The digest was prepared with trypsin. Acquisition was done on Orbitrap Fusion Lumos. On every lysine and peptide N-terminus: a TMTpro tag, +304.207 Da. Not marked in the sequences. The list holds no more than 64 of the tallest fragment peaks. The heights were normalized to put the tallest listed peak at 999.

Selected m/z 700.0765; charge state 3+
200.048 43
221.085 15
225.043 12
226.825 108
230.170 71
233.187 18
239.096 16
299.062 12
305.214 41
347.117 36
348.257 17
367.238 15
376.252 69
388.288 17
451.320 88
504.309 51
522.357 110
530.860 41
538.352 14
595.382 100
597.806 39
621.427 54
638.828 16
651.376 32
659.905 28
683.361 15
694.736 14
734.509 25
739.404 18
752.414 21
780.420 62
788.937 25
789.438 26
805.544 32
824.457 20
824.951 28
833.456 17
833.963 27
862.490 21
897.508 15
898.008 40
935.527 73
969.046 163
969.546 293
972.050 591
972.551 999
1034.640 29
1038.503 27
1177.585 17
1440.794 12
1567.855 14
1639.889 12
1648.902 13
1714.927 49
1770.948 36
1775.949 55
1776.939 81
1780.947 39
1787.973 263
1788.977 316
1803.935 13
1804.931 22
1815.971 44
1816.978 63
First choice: AQFEEERVALVAK (0.99)
Modified residues: only the fixed ones
Chemical formula: C82[13C]14H158N20[15N]4O27
Calculated mass: 2097.2079 Da
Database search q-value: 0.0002
Stretches of unproven order: none
Interpreted peaks:
305.214: intact tag
348.257: a1
376.252: b1
451.320: y1
504.309: b2
522.357: y2
530.860: y7^2+
595.382: y8^2+
597.806: b7^2+
621.427: y3
638.828: b8-NH3^2+
651.376: b3
659.905: y9^2+
734.509: y4
739.404: b10^2+
780.420: b4
788.937: b11^2+
789.438: y11-NH3^2+
805.544: y5
824.457: b12^2+
824.951: b12^2+ isotope
1038.503: b6
1177.585: b7-NH3